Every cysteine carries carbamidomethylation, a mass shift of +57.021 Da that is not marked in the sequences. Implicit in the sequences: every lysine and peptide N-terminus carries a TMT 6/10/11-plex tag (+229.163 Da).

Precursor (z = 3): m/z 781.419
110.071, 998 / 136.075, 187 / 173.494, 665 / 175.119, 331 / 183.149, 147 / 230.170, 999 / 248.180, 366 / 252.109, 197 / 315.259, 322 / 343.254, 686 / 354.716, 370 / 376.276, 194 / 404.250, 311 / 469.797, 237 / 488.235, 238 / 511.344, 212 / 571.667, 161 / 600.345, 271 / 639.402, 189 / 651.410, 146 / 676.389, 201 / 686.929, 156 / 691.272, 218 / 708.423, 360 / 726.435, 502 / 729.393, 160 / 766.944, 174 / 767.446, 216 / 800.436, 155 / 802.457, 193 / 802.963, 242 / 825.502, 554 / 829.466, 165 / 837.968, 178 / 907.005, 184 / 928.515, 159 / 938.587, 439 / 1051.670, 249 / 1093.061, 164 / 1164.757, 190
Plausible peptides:
1. IPAQSVILLHACAHNPTGVD: 99%
Modifications: only the fixed ones
Calculated monoisotopic mass: 2341.2415 Da
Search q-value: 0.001
Specificity: one end was not made by the enzyme
Residues the ladder does not order: P2-A3, H14-N15, P16-D20
Marked peaks:
ion	m/z
H immonium	110.071
intact tag	230.170
internal HN	252.109
a1	315.259
b1	343.254
y5	488.235
b3	511.344
b4	639.402
b10^2	651.410
b11^2	686.929
b5-H2O	708.423
b5	726.435
b12^2	766.944
b12^2 iso1	767.446
b13^2	802.457
b13^2 iso1	802.963
b6	825.502
b7	938.587
b8	1051.670
b9	1164.757

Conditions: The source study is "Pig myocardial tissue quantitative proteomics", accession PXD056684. Sample organism: Sus scrofa domesticus. The proteins were cleaved with trypsin. Acquisition: HCD on Orbitrap Fusion.